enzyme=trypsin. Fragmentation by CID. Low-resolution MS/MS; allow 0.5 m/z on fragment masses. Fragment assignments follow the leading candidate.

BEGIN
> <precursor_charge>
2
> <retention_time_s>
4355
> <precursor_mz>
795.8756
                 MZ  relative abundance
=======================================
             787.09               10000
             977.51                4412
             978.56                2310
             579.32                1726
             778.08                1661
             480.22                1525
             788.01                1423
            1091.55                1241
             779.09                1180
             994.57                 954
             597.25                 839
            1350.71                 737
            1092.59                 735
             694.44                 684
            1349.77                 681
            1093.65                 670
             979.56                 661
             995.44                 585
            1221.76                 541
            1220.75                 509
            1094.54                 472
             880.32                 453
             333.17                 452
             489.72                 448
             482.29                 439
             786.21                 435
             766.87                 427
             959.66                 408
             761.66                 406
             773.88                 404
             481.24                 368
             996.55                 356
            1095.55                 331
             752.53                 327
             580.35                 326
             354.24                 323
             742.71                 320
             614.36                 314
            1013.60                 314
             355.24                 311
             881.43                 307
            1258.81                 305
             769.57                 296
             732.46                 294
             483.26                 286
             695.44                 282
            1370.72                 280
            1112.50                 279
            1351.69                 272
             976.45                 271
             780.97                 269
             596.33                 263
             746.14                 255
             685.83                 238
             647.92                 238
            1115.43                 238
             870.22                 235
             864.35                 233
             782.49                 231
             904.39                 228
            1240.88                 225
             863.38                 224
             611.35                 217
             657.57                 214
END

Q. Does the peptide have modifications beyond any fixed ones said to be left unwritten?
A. No, none.

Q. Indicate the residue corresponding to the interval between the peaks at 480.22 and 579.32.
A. Peak-to-peak difference 99.10; matches valine (V), residue mass 99.07.

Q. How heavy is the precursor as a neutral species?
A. The calculation (m/z − 1.00728) × 2 returns 1589.737 Da.

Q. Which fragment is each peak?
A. 333.17 -> y3; 354.24 -> b3-NH3; 480.22 -> y4; 481.24 -> y4 M+1; 482.29 -> b4-H2O; 579.32 -> y5; 580.35 -> y5 M+1; 596.33 -> b5-H2O; 597.25 -> b5-NH3; 614.36 -> b5; 787.09 -> precursor-H2O^2; 863.38 -> y7-NH3; 977.51 -> y8; 978.56 -> y8 M+1; 994.57 -> b8-H2O; 1091.55 -> y9; 1092.59 -> y9 M+1; 1349.77 -> y11; 1370.72 -> b11-NH3

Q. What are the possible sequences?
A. QLEENPWDVFEGK - very high, 99%

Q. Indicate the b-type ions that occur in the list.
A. b5.

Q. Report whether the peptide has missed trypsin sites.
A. Count: 0.

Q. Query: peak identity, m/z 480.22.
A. What appears at m/z 480.22 is y4, namely the last 4 residues (FEGK), charge 1+.

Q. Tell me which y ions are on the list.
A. y3, y4, y5, y8, y9 and y11.